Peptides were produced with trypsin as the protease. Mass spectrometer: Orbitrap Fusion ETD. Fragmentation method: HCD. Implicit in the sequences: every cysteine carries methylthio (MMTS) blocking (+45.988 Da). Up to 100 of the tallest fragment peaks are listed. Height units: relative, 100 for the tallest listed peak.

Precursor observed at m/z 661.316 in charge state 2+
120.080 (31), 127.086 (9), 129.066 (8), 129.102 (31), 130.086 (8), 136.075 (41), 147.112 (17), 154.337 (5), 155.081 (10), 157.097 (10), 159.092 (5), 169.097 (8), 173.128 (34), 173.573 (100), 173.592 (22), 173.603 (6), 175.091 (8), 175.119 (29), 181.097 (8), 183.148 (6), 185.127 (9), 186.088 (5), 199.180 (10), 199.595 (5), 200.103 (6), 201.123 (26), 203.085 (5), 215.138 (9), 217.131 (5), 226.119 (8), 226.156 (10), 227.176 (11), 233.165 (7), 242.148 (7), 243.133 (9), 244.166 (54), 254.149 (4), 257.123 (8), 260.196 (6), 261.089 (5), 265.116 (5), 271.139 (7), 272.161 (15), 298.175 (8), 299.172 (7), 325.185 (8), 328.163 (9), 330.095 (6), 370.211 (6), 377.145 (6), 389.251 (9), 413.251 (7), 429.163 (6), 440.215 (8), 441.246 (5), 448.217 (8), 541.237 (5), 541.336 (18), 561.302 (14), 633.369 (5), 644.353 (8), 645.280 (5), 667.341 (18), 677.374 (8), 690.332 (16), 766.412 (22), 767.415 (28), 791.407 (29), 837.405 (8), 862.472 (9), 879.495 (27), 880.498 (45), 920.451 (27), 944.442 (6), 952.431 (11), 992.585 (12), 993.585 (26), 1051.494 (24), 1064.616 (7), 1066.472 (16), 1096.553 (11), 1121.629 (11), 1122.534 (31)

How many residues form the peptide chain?
A total of 12 residues.

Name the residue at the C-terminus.
Lysine, K.

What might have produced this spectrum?
VGVNDFCPTVPK, probability 0.99

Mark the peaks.
147.112 = y1+, 244.166 = y2+, 541.336 = y5+, 690.332 = y6+, 837.405 = y7+, 952.431 = y8+, 1066.472 = y9+, 157.097 = b2+, 370.211 = b4+, 130.086 = y1-NH3+, 226.156 = y2-H2O+, 129.102 = a2+, 120.080 = F immonium

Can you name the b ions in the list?
b2 and b4.

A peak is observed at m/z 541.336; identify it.
It is y5+ at m/z 541.336: the last 5 residues (PTVPK), charge 1+.

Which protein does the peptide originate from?
Asporin (Aspn, Q99MQ4), residues 320 to 331.